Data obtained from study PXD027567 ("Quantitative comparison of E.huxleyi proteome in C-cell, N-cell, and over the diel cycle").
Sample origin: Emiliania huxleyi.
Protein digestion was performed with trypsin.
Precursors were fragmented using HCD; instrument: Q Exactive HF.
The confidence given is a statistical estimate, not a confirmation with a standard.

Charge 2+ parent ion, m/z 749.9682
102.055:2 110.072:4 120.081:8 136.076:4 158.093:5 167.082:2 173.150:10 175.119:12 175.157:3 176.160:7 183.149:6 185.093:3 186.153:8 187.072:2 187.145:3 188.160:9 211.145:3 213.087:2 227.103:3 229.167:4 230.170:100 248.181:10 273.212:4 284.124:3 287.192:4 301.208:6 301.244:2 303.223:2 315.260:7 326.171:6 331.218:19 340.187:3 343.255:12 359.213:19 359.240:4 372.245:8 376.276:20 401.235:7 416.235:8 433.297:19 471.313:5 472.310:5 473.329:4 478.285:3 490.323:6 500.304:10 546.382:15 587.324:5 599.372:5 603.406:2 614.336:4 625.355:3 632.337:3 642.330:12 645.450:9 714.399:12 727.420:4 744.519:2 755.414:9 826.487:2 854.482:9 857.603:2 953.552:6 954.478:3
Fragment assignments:
376.276: y1
433.297: y2
546.382: y3
645.450: y4
744.519: y5
857.603: y6
359.213: b1
416.235: b2
642.330: b4
755.414: b5
854.482: b6
953.552: b7
331.218: a1
614.336: a4
727.420: a5
826.487: a6
284.124: GPE internal
340.187: PEL internal
102.055: immonium E
230.170: tag ion
Best candidate: [TMT6plex]-EGPELVVLGK[TMT6plex]
Posterior probability: 0.99
Modifications: a TMT 6/10/11-plex tag on the N-terminus and a TMT 6/10/11-plex tag on K10; Monoisotopic mass: 1497.9172 Da; Precursor error: +3.1 ppm; Bonds covered: 8 of 9; Protein: Electron transfer flavoprotein alpha/beta-subunit N-terminal domain-containing protein (EHUX00137_LOCUS6474, A0A7S3W3V7)